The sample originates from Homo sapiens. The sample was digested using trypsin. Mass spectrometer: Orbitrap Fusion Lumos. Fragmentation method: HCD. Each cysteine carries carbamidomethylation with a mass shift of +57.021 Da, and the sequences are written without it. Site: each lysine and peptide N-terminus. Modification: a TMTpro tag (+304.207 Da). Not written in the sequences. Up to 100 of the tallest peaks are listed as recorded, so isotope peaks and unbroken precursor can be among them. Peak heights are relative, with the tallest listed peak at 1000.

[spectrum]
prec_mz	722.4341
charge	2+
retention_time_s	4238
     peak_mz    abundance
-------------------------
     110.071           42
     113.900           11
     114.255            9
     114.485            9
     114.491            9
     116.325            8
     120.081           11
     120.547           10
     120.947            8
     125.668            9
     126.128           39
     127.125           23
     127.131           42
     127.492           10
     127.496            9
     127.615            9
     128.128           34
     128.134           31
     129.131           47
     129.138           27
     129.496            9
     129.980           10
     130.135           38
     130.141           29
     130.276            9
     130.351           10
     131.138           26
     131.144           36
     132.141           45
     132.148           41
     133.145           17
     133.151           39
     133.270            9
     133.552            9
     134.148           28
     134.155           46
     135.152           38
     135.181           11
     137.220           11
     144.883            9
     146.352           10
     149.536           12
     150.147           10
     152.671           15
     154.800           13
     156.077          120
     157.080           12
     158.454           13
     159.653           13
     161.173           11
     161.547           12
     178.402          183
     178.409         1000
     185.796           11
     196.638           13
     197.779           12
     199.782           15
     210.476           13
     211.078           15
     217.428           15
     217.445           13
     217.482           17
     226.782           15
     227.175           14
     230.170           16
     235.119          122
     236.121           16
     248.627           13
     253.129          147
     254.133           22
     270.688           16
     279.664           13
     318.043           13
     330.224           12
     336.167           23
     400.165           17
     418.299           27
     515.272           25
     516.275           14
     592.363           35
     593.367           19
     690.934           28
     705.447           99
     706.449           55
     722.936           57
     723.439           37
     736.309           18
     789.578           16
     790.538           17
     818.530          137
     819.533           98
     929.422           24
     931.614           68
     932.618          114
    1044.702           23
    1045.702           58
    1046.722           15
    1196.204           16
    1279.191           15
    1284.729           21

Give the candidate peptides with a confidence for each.
LSSLIILM(+15.99)PH
Estimated probability: 0.99

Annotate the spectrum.
y1 (156.077), y2 (253.129), y3 (400.165), b1 (418.299), b3 (592.363), b4 (705.447), b5 (818.530), b6 (931.614), b7 (1044.702), y2-H2O (235.119), y3-CH4SO (336.167), a5 (790.538), imm. H (110.071), tag reporter (126.128), tag reporter (127.125), tag reporter (127.131), tag reporter (128.128), tag reporter (128.134), tag reporter (129.131), tag reporter (129.138), tag reporter (130.135), tag reporter (130.141), tag reporter (131.138), tag reporter (131.144), tag reporter (132.141), tag reporter (132.148), tag reporter (133.145), tag reporter (133.151), tag reporter (134.148), tag reporter (134.155), tag reporter (135.152), y1 iso1 (157.080), y2-H2O iso1 (236.121), y2 iso1 (254.133), b3 iso1 (593.367), b4 iso1 (706.449), b5 iso1 (819.533)

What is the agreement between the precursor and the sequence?
Theoretical m/z = 722.4319, thus error = +3.1 ppm.